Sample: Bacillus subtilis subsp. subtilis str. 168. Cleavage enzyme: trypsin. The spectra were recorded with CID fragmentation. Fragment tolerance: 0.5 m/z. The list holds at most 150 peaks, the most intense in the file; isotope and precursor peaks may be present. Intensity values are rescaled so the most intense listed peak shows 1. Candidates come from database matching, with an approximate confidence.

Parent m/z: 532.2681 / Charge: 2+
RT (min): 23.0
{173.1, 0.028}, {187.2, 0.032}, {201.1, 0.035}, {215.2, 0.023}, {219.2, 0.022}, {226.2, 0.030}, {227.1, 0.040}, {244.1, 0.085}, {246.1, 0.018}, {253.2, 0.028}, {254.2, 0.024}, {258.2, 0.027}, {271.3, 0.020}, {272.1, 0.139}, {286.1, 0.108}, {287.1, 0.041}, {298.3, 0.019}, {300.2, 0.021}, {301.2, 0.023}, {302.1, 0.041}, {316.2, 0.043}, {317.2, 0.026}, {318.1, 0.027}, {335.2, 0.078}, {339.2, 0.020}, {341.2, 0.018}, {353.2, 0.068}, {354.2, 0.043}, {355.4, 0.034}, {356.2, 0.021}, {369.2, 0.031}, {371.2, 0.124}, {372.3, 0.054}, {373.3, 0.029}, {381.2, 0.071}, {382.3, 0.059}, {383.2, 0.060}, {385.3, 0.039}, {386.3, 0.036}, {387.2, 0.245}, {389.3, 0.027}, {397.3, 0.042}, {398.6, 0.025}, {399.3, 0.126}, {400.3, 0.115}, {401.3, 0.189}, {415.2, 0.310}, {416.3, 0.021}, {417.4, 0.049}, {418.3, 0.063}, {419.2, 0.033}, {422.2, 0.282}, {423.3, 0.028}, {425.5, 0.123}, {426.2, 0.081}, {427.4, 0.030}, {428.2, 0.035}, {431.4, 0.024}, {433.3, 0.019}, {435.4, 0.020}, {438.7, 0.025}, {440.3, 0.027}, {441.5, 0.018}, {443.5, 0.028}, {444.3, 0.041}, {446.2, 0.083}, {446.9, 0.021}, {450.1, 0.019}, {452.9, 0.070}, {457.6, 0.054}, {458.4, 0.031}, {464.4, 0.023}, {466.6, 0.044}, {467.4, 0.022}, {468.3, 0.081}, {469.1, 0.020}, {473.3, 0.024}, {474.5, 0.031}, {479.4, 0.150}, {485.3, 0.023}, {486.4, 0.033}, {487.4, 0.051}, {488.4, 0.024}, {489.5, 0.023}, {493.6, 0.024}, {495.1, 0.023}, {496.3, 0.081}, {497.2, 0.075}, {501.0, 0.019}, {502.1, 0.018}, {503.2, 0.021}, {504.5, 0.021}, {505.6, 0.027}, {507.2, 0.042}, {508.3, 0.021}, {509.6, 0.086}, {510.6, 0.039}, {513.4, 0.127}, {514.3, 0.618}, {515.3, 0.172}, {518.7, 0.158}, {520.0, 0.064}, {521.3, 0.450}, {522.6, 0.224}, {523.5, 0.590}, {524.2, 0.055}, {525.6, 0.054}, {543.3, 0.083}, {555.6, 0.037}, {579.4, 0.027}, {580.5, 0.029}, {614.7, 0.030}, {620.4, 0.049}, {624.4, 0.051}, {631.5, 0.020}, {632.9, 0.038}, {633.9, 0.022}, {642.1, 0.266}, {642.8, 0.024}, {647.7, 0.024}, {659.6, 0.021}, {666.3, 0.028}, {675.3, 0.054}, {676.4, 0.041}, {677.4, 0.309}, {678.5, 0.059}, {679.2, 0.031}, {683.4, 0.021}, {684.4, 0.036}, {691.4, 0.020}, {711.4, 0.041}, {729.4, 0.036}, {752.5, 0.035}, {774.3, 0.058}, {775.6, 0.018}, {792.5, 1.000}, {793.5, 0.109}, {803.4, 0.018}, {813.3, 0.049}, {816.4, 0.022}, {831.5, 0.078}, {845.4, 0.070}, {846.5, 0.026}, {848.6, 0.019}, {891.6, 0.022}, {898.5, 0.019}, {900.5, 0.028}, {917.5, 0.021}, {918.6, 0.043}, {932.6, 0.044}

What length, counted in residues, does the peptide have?
Its length is 11 residues.

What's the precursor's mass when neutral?
1062.522 Da, calculated as (m/z − 1.00728) × 2.

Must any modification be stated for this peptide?
No, nothing to report.

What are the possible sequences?
DGVDGVVSSTK (confidence 99%)

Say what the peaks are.
173.1 → b2
244.1 → a3
272.1 → b3
335.2 → y3
387.2 → b4
422.2 → y4
423.3 → y4 13C
426.2 → b5-H2O
427.4 → b5-H2O 13C
446.2 → y9²⁺
521.3 → y5
523.5 → prec-H2O²⁺
543.3 → b6
620.4 → y6
677.4 → y7
678.5 → y7 13C
729.4 → b8
792.5 → y8
793.5 → y8 13C
816.4 → b9
917.5 → b10

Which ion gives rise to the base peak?
The signal at m/z 792.5 is annotated y8: the last 8 residues (DGVVSSTK), charge 1+.